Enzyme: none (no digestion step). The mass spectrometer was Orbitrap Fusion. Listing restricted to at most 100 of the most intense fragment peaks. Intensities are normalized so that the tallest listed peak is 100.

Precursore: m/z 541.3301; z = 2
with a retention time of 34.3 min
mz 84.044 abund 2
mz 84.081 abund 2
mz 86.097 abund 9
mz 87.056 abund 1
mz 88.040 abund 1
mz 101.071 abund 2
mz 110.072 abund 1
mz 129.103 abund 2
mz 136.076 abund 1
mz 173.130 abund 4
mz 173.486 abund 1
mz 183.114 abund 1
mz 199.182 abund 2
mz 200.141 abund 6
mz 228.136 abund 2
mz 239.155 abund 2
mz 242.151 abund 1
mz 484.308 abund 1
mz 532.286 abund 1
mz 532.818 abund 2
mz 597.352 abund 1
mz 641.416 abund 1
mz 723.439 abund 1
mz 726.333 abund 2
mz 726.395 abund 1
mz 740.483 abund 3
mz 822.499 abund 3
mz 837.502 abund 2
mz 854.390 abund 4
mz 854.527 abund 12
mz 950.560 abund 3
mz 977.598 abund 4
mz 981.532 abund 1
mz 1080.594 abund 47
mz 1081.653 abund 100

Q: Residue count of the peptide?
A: The peptide has 9 residues.

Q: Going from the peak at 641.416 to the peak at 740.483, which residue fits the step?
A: The peaks are 99.067 apart, matching valine (V) with residue mass 99.068.

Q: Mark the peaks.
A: 641.416: y5 | 740.483: y6 +V | 854.527: y7 +N | 484.308: y8(2+) +L | 228.136: b2 +NL | 597.352: b5 +NVR | 822.499: b7 +PK | 950.560: b8 +Q | 242.151: y2-H2O | 837.502: y7-NH3 | 87.056: a1 | 200.141: a2 | 532.818: precursor-NH3(2+) | 1081.653: precursor | 84.044: imm Q-NH3 | 84.081: imm K-NH3 | 86.097: imm L/I | 101.071: imm Q

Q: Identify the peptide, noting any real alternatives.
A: NLNVRPKQL - secure

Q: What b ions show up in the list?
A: b2, b5, b7 and b8.